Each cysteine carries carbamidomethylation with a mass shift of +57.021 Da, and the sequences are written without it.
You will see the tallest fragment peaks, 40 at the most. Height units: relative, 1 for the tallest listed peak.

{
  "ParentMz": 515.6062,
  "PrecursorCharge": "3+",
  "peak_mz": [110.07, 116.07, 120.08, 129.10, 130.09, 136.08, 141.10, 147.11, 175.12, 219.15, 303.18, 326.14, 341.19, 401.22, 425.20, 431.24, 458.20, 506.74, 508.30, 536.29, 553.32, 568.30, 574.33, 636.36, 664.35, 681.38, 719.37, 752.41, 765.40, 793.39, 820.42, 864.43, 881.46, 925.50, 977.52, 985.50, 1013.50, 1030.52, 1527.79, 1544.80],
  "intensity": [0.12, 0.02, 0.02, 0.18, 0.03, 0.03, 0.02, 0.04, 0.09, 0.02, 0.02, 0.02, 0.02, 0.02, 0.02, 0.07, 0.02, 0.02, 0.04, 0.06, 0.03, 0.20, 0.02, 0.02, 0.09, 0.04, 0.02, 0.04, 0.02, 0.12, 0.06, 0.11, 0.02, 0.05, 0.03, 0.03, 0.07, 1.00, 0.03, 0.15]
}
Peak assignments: 175.12 (y_1); 303.18 (y_2); 431.24 (y_3); 568.30 (y_4); 681.38 (y_5); 341.19 (y_5++); 752.41 (y_6); 881.46 (y_7); 536.29 (b_4); 664.35 (b_5); 793.39 (b_6); 864.43 (b_7); 977.52 (b_8); 508.30 (a_4); 636.36 (a_5); 765.40 (a_6); 1544.80 (prec); 110.07 (imm. H)
Candidates:
1. LREHQEALHQQR - near certain
PTMs: none | Molecular formula: C64H105N25O20 | Monoisotopic mass: 1543.7968 Da | Precursor mass error: -0.0 ppm | Explained intensity: 42% | Backbone bonds with an ion: 8 of 11 | From protein: Golgi integral membrane protein 4 (Golim4, Q8BXA1) | Residues: 390-401 | Taxon: Mus musculus | Precursor neutral mass: 1543.797 Da | Order not fixed by the main ion series: L1-H4

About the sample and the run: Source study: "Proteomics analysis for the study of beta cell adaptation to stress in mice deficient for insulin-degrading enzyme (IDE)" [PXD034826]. Origin (species): Mus musculus. The study asks how deficiency of insulin-degrading enzyme (IDE) affects protein homeostasis and the unfolded protein response in pancreatic beta cells. Islets from three IDE knockout and three wild-type non-obese diabetic (NOD) mice were compared by label-free proteomics, each sample injected three times. The sample: strain: NOD; material: pancreatic islets. Proteins were proteolysed with trypsin. Instrument: timsTOF. Multiply charged fragments may be listed at their singly charged m/z, since the data were charge-deconvoluted.